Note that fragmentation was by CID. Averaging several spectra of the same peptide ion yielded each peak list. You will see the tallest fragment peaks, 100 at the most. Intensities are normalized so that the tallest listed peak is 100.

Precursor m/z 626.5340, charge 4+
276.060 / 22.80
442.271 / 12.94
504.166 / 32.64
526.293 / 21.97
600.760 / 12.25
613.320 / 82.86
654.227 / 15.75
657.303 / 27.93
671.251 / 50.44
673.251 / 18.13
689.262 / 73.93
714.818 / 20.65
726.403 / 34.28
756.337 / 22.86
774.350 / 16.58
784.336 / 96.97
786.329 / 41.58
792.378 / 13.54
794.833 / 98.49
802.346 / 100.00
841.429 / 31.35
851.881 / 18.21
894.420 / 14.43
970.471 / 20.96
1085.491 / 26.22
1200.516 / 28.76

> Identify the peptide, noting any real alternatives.
ESDKDNIIC[Carbamidomethyl]DLDDEDISEHLK (0.99)

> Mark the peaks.
276.060: internal-C[Carbamidomethyl]D, 504.166: internal-C[Carbamidomethyl]DLD, 526.293: y4, 600.760: y10²⁺, 613.320: y5, 657.303: y11²⁺, 671.251: b6-H2O, 689.262: b6, 714.818: y12²⁺, 726.403: y6, 774.350: a7, 784.336: b7-H2O, 786.329: b20³⁺, 794.833: y13²⁺, 802.346: b7, 841.429: y7, 970.471: y8, 1085.491: y9, 1200.516: y10

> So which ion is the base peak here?
m/z 802.346 is identified as b7, representing the first 7 residues (ESDKDNI), charge 1+.

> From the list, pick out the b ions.
b6, b7 and b20.

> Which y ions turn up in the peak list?
y4, y5, y6, y7, y8, y9, y10, y11, y12 and y13.